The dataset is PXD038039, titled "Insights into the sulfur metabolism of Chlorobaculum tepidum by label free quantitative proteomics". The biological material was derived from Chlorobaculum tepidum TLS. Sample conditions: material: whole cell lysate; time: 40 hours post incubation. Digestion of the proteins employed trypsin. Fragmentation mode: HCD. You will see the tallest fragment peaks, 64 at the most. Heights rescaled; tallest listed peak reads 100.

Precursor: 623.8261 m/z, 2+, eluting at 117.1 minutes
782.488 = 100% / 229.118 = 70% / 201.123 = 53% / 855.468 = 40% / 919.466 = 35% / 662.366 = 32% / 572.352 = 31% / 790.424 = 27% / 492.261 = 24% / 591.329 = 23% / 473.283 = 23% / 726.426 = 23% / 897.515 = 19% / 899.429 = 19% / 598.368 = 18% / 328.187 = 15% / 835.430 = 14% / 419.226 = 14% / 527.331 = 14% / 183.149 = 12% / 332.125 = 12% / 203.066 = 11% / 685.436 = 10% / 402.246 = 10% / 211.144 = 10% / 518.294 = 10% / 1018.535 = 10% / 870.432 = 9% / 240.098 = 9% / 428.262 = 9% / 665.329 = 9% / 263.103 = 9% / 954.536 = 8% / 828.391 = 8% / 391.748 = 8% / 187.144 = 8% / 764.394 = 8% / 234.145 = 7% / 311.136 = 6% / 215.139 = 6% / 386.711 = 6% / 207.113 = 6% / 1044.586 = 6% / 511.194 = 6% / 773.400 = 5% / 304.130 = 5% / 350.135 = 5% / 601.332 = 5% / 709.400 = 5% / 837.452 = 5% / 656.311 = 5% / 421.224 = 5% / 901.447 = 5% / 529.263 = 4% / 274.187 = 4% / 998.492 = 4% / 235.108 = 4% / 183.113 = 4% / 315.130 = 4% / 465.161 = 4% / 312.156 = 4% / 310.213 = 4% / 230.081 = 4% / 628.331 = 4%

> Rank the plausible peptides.
1. DLVEQAVAM(ox)VR	secure, 99%

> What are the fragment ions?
{"b2": 229.118, "a2": 201.123, "y8-CH4SO": 855.468, "y8": 919.466, "y6": 662.366, "y7": 790.424, "y4": 492.261, "y5": 591.329, "y7-CH4SO": 726.426, "y6-CH4SO": 598.368, "b3": 328.187, "y5-CH4SO": 527.331, "y9": 1018.535, "y4-CH4SO": 428.262, "y9-CH4SO": 954.536, "y7-NH3": 773.400, "y3": 421.224, "y2": 274.187}
Probable second peptide in the scan: LTDAQVGNAVAYM(ox)VGQSK, charge 3, m/z 623.31; its peaks: b2 215.139, y2 234.145, y4 419.226, y5 518.294, b5 529.263, b6 628.331, y6 665.329, y7 828.391, b9 870.432, y8 899.429, y9 998.492